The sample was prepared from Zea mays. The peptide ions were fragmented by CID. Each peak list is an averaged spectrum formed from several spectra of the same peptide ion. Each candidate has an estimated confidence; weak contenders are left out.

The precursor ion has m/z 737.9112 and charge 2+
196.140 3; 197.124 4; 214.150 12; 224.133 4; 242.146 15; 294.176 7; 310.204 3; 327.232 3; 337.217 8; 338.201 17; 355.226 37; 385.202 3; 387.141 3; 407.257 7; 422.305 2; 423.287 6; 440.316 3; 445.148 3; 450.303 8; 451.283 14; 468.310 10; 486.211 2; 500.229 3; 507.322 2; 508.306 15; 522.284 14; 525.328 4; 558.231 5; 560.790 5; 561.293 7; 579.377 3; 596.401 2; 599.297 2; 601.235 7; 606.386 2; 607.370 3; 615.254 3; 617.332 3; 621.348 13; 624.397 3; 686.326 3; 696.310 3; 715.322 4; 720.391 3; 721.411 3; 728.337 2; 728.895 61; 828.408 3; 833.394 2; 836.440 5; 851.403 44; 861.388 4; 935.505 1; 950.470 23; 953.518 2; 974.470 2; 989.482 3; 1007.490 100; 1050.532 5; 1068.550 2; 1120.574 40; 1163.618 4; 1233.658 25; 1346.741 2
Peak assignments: 214.150 a2 | 224.133 b2-H2O | 242.146 b2 | 294.176 y2 | 327.232 a3 | 337.217 b3-H2O | 338.201 b3-NH3 | 355.226 b3 | 385.202 internal LGVD | 387.141 internal GVDD | 407.257 y3 | 440.316 a4 | 445.148 internal DDVD | 450.303 b4-H2O | 451.283 b4-NH3 | 468.310 b4 | 507.322 b5-H2O | 508.306 b5-NH3 | 522.284 y4 | 525.328 b5 | 560.790 y10 2+ | 561.293 y10 2+ M+1 | 596.401 a6 | 606.386 b6-H2O | 607.370 b6-NH3 | 617.332 y11 2+ | 621.348 y5 | 624.397 b6 | 721.411 b7-H2O | 728.895 precursor-H2O 2+ | 833.394 y7-H2O | 836.440 b8-H2O | 851.403 y7 | 935.505 b9-H2O | 950.470 y8 | 953.518 b9 | 989.482 y9-H2O | 1007.490 y9 | 1050.532 b10-H2O | 1068.550 b10 | 1120.574 y10 | 1163.618 b11-H2O | 1233.658 y11 | 1346.741 y12
Leading candidate: QLLLGVDDVDLFK [0.99]
Chemical formula: C68H111N15O21
Calculated mass: 1473.8079 Da
Matched intensity: 89%
Backbone bonds with an ion: 10 of 12